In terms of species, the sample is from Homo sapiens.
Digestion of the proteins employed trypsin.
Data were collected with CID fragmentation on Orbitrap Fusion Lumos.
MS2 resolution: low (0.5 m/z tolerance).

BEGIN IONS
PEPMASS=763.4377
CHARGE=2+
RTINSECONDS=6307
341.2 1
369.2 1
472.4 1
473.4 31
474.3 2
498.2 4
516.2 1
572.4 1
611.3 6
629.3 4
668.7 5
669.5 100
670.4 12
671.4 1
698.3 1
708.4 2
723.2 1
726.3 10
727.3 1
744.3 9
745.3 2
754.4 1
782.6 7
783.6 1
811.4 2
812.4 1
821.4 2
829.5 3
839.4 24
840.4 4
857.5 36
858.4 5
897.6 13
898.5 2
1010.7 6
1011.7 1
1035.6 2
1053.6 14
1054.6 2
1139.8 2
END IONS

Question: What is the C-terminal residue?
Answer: Lysine, K.

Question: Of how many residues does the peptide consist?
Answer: 12 amino acid residues.

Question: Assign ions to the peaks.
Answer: 473.4 y2 +PK(tmt), 572.4 y3 +V, 669.5 y4 +P, 782.6 y5 +I, 897.6 y6 +D, 1010.7 y7 +I, 629.3 b6, 744.3 b7 +D, 857.5 b8 +I, 1053.6 b10 +PV, 498.2 b5-H2O, 611.3 b6-H2O, 726.3 b7-H2O, 839.4 b8-H2O, 829.5 a8, 474.3 y2 isotope, 727.3 b7-H2O isotope, 745.3 b7 isotope, 783.6 y5 isotope, 840.4 b8-H2O isotope, 858.4 b8 isotope, 898.5 y6 isotope, 1011.7 y7 isotope, 1054.6 b10 isotope

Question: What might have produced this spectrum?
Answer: EGSIEIDIPVPK(tmt)
How sure: high

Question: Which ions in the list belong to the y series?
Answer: y2, y3, y4, y5, y6 and y7.

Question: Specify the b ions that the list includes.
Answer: b6, b7, b8 and b10.

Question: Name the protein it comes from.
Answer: Methylcrotonoyl-CoA carboxylase subunit alpha, mitochondrial (MCCC1, Q96RQ3), residues 624 to 635.